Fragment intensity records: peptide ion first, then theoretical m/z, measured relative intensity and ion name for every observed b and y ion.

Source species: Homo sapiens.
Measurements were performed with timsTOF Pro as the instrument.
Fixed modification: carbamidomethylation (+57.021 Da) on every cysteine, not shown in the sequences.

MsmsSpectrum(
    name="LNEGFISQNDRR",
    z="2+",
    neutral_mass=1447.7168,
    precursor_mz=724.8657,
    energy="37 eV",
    mzs=[331.220,1221.597,561.267,775.381,414.198,228.134,560.290,357.177,1092.554,688.349,888.465,446.247,674.351],
    intensities=[1000,833,819,819,694,611,597,542,500,444,431,333,333],
    ann=["y2","y10","b5","y6","b4","b2","y4","b3","y9","y5","y7","y3","b6"]
)

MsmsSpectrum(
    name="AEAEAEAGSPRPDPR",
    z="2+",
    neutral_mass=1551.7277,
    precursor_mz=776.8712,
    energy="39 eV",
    mzs=[272.172,484.251,201.087,672.284,1281.571,1281.618,737.405,472.204],
    intensities=[1000,133,123,103,103,88,71,64],
    ann=["y2","y4","b2","b7","b13","y12","y6","b5"]
)

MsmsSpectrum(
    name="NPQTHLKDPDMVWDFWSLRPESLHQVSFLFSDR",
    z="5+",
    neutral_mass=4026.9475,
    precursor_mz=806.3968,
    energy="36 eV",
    mzs=[1176.100,871.431,784.399,212.103,618.312,524.246,691.352,688.835,340.162,549.783,639.301,441.209,1326.653,516.267,392.703,1102.566,970.499,831.418,578.268,1098.558,377.178,934.474,573.781,637.330,1235.617,819.447,1009.526,467.741,1340.634,1233.614,1031.527,1564.775],
    intensities=[1000,877,723,715,685,623,623,584,577,523,477,423,415,385,369,354,338,331,323,308,292,277,269,246,238,215,200,192,169,161,85,77],
    ann=["y19++","y7","y6","b2","y10++","y4","b6","b12++","b3","y9++","b11++","b4","y21++","b9++","y6++","y18++","y8","y14++","b5","y9","y3","b8","b10++","y5","y10","b7","y17++","b8++","b22++","y20++","b9","y13"]
)

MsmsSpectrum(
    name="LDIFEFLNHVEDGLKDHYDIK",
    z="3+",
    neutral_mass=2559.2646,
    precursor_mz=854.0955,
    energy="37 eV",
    mzs=[342.202,666.825,1093.531,229.118,1207.587,790.373,1129.568,544.790,943.470,841.910,602.304,1151.045,260.197,1203.600,971.987,1036.508,1012.000,1110.042,618.313,716.359,1088.573,1166.584,1472.706],
    intensities=[1000,647,630,546,538,412,395,386,353,336,294,294,286,286,277,252,235,219,210,101,101,84,84],
    ann=["b3","y11++","b18++","b2","b20++","y6","b9","y9++","b16++","y14++","y10++","b19++","y2","y10","y16++","y17++","b17++","y18++","b5","y12++","y9","y19++","b12"]
)

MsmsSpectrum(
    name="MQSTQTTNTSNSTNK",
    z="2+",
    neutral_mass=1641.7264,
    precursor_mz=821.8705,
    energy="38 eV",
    mzs=[650.310,260.106,677.292,751.358,449.235,563.278,1067.496,993.431,778.340,362.203,448.186,576.245,865.401,966.449,1383.635],
    intensities=[1000,978,714,670,517,494,483,461,406,341,297,275,253,154,110],
    ann=["y6","b2","b6","y7","y4","y5","y10","b9","b7","y3","b4","b5","y8","y9","y13"]
)

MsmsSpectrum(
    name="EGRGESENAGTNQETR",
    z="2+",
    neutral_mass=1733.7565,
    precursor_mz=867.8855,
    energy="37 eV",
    mzs=[343.172,990.460,529.237,1206.535,805.380],
    intensities=[1000,945,854,582,255],
    ann=["b3","y9","b5","y11","y7"]
)

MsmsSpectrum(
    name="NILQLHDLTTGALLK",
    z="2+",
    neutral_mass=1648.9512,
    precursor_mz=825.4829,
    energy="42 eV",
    mzs=[469.277,341.218,228.134,260.197,1068.605,834.447,373.281,602.387,703.435,931.546,816.519,582.361,719.420,1048.579,1181.689,501.340,444.318,947.531,1277.685,1206.648,1503.853,1149.626,1309.747,1390.769,1422.832],
    intensities=[1000,935,843,790,679,583,567,469,449,410,406,390,292,285,259,203,200,184,184,131,92,43,39,36,33],
    ann=["b4","b3","b2","y2","y10","b7","y3","y6","y7","y9","y8","b5","b6","b9","y11","y5","y4","b8","b12","b11","b14","b10","y12","b13","y13"]
)

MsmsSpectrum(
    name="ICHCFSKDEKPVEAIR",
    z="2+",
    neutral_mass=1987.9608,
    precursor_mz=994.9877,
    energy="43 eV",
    mzs=[684.404,571.212,359.240,718.280,411.181,941.541,805.312,1271.695,812.499,1184.663,1048.434,1305.571],
    intensities=[1000,367,342,273,265,256,103,103,94,94,85,85],
    ann=["y6","b4","y3","b5","b3","y8","b6","y11","y7","y10","b8","b10"]
)

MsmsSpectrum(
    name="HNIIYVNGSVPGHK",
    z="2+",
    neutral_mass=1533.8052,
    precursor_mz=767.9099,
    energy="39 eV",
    mzs=[438.246,641.341,252.109,624.346,681.368,365.193,284.172,1283.711,740.409,478.277,795.411,894.479,1097.574,1170.627,1057.542],
    intensities=[1000,938,753,679,580,568,543,543,481,457,444,185,136,136,123],
    ann=["y4","b5","b2","y6","y7","b3","y2","y12","b6","b4","y8","y9","b10","y11","y10"]
)

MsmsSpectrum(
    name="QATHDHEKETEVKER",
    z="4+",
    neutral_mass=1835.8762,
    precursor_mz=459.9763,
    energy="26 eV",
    mzs=[432.257,304.162,700.344,266.166,660.367,574.301,531.325,761.415,301.151,890.458,1147.595,509.780,438.210,642.831,819.338,1018.553],
    intensities=[1000,701,460,409,343,328,277,270,204,190,182,175,95,73,73,73],
    ann=["y3","y2","y11++","y4++","y5","y9++","y4","y6","b3","y7","y9","y8++","b4","y10++","b7","y8"]
)

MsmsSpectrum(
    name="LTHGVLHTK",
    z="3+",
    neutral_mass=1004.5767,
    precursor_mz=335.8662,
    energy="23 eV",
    mzs=[446.754,352.198,654.393,396.230,409.219,498.303,621.372,791.452,508.288,385.219],
    intensities=[1000,573,512,439,427,402,390,281,268,122],
    ann=["y8++","b3","y6","y7++","b4","y4","b6","y7","b5","y3"]
)

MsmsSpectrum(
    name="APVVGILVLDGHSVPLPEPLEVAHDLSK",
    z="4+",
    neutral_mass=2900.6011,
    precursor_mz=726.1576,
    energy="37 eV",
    mzs=[347.229,586.345,1108.600,619.325,554.803,772.920,462.256,367.234,898.463,667.851,1237.642,424.255,749.492,1011.547,679.396,727.922,234.145,599.315,268.166,385.214,1077.066,650.424,1183.142,1020.523,784.464,822.454,1126.600,670.352,1258.715,1334.695,537.340,769.420,865.970],
    intensities=[1000,788,699,584,522,522,504,460,442,434,416,398,389,389,363,363,354,345,327,327,327,319,319,310,257,248,248,239,239,230,203,195,97],
    ann=["y3","b12++","y10","y11++","y10++","y14++","y4","b4","y8","y12++","y11","b5","b8","y9","b14++","b15++","y2","y5","b3","y7++","y20++","b7","y22++","y19++","b16++","y15++","y21++","y6","b13","y12","b6","y7","y16++"]
)

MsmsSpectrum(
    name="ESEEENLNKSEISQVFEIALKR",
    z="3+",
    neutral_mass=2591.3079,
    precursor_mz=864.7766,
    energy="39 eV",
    mzs=[876.530,809.366,438.769,487.335,716.912,745.336,303.214,604.210,1190.689,600.419,858.900,1289.549,365.235,416.298,595.848,217.082,945.380,729.462,760.428,1188.624,652.390,995.060,701.820,552.332,1059.581,824.475,938.039,1103.657,645.278,831.337,346.124,718.253,975.599,1124.103,475.167,881.497],
    intensities=[1000,987,935,909,883,870,844,818,792,766,766,753,727,688,688,675,675,636,624,624,610,610,584,532,532,493,480,468,455,455,442,338,325,312,273,260],
    ann=["y7","b14++","y7++","y4","y12++","b13++","y2","b5","y10","y5","b15++","b11","y6++","y3","y10++","b2","b8","y6","y13++","y20++","y11++","y17++","b12++","y9++","y18++","y14++","y16++","y9","b11++","b7","b3","b6","y8","y19++","b4","y15++"]
)

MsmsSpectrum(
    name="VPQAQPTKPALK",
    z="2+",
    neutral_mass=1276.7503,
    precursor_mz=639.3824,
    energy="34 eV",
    mzs=[754.482,524.283,428.287,556.382,1178.689,396.224,1131.652,947.531,621.336,325.187,953.578,657.429,882.541,722.383,850.478,260.197,1081.636],
    intensities=[1000,589,543,320,311,256,237,228,224,215,210,183,160,114,105,59,50],
    ann=["y7","b5","y4","y5","y11","b4","b11","b9","b6","b3","y9","y6","y8","b7","b8","y2","y10"]
)